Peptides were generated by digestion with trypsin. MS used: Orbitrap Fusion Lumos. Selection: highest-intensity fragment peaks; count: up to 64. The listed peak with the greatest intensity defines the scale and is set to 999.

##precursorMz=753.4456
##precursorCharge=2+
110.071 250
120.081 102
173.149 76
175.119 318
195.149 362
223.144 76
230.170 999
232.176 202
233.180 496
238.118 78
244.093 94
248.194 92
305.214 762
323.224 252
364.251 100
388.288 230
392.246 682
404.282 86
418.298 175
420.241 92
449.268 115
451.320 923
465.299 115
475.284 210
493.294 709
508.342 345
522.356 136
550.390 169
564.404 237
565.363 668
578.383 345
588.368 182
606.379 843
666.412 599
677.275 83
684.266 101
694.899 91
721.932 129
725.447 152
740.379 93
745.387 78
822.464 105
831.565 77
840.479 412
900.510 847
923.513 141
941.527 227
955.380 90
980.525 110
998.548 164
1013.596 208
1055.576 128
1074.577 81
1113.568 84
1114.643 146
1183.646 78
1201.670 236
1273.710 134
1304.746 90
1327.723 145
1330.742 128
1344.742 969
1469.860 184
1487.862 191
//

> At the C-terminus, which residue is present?
K, lysine.

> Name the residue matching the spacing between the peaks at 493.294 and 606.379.
Here the gap is 113.085, a match for leucine or isoleucine (L/I) with its residue mass of 113.084.

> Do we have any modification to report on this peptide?
Yes, the peptide has a TMTpro tag on the N-terminus and a TMTpro tag on K9.

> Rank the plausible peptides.
[+304.2071]-STIFSTGGK[+304.2071] - near certain, 99%

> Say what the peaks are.
immonium F: 120.081
whole tag: 305.214
a1: 364.251
b1: 392.246
y1: 451.320
a2: 465.299
b2-H2O: 475.284
b2: 493.294
y2: 508.342
y3: 565.363
a3: 578.383
b3-H2O: 588.368
b3: 606.379
y4: 666.412
b5-H2O: 822.464
b5: 840.479
y6: 900.510
b6-H2O: 923.513
b6: 941.527
b7: 998.548
y7: 1013.596
b8: 1055.576
y8: 1114.643

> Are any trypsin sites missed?
Zero.

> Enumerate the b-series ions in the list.
b1, b2, b3, b5, b6, b7 and b8.